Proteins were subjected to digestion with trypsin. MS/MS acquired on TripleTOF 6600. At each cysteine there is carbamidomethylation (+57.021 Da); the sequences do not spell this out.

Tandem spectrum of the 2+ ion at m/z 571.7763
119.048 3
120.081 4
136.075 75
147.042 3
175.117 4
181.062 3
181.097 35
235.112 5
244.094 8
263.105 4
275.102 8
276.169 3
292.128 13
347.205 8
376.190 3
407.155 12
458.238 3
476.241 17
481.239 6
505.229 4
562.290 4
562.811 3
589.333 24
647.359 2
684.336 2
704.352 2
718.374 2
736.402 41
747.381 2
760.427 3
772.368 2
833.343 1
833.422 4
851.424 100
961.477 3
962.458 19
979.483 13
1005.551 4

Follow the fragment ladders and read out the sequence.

Precursor neutral mass is 1141.538 Da (m/z 571.7763, charge state 2+).

y series, reading in from the C-terminus, initial value water plus a proton (19.018):
y1 175.117: +156.099 = R
y2 276.169: +101.052 = T
y3 347.205: +71.036 = A
y4 476.241: +129.036 = E
y5 589.333: +113.092 = L/I
y6 736.402: +147.069 = F
y7 851.424: +115.022 = D
y8 979.483: +128.059 = Q
Subtract the last y ion from the whole peptide (MH+): 163.06 = Y

Here is the b series, read from the N-terminus and starting from a proton (1.007):
b2 292.128: +291.121 = possibly Q + Y
b3 407.155: +115.027 = D

With a calculated mass of 1141.540 Da, YQDFIEATR is the matched peptide. These steps cannot tell L from I.

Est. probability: 0.99
Assignments: 120.081 imm. F; 136.075 imm. Y; 175.117 y1; 244.094 internal-QD; 263.105 internal-DF; 275.102 b2-NH3; 276.169 y2; 292.128 b2; 347.205 y3; 407.155 b3; 458.238 y4-H2O; 476.241 y4; 481.239 y8-H2O^2; 505.229 internal-DFIE; 589.333 y5; 736.402 y6; 833.422 y7-H2O; 851.424 y7; 961.477 y8-H2O; 962.458 y8-NH3; 979.483 y8